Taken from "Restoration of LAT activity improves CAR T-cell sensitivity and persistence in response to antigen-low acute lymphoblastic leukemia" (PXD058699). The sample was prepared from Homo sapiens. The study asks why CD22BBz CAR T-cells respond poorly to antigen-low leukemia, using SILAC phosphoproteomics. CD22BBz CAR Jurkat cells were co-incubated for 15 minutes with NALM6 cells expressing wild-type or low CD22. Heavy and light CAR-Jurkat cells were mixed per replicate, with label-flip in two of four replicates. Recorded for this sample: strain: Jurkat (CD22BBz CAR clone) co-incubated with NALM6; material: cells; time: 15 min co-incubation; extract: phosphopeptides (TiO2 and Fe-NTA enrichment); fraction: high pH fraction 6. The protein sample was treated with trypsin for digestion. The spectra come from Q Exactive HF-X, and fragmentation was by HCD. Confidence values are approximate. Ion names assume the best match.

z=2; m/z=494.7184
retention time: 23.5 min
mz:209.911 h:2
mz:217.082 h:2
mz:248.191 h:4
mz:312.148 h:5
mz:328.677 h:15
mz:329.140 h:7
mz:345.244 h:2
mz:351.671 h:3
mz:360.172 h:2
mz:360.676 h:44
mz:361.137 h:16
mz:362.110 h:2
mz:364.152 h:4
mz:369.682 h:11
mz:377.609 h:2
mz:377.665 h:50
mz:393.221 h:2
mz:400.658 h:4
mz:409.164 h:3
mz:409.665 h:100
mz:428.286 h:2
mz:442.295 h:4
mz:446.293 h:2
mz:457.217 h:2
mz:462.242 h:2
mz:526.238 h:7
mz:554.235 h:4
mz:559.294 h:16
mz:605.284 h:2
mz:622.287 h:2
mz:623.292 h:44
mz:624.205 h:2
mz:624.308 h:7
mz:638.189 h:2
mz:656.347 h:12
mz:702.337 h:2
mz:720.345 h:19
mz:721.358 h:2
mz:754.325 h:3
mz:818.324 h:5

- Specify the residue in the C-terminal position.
  R, that is, arginine.

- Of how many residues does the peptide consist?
  A total of 8 residues.

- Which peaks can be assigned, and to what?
  y5-H3PO4^2	312.148
y5-CH4SO^2	329.140
y6-H3PO4^2	360.676
y5^2	361.137
PPS[Phospho] internal	362.110
y6-CH4SO^2	377.665
y3-CH4SO	393.221
y6-H2O^2	400.658
y6^2	409.665
y3	457.217
y4-H3PO4	526.238
y5-H3PO4	623.292
PPS[Phospho]M[Oxidation]E internal	638.189
y6-H3PO4	720.345
y6-CH4SO	754.325
y6	818.324

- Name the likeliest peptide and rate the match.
  1. GLPPS[Phospho]M[Oxidation]ER[Label:13C(6)] (secure, 99%)

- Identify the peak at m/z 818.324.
  Ion y6 is the peak at m/z 818.324: the last 6 residues (PPSMER), charge 1+.